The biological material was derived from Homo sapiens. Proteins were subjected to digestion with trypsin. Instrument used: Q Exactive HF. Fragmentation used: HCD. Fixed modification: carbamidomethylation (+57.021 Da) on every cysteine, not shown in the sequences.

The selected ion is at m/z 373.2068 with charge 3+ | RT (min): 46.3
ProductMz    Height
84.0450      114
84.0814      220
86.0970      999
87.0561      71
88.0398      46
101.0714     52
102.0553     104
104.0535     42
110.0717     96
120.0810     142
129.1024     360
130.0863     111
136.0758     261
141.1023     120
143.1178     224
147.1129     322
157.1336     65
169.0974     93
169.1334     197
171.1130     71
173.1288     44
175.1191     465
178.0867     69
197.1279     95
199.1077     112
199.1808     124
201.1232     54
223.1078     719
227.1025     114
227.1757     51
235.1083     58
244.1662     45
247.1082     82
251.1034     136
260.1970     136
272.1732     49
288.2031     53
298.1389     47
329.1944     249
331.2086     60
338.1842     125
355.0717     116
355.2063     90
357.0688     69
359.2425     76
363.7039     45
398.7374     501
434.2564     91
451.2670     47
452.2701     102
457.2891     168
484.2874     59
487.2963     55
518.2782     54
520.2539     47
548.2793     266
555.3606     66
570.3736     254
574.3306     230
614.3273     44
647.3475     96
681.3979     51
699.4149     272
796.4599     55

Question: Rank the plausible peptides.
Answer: SYAPELGRPK
Probability correct: 0.99

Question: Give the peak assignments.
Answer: 147.1129 (y1+ +K), 244.1662 (y2+ +P), 457.2891 (y4+ +GR), 570.3736 (y5+ +L), 699.4149 (y6+ +E), 398.7374 (y7++ +P), 434.2564 (y8++ +A), 251.1034 (b2+ +SY), 129.1024 (y1-H2O+), 130.0863 (y1-NH3+), 223.1078 (a2+), 141.1023 (AP-CO internal), 143.1178 (LG-CO internal), 169.0974 (AP internal), 171.1130 (LG internal), 199.1077 (PE-CO internal), 227.1025 (PE internal), 235.1083 (YA internal), 298.1389 (APE internal), 84.0450 (E-H2O immonium), 84.0814 (K-NH3 immonium), 86.0970 (L/I immonium), 102.0553 (E immonium), 136.0758 (Y immonium)

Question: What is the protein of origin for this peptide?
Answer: Spermatogenesis-defective protein 39 homolog (VIPAS39, Q9H9C1), residues 136 to 145.

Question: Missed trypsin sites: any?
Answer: None.

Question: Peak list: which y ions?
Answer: y1, y2, y4, y5, y6, y7 and y8.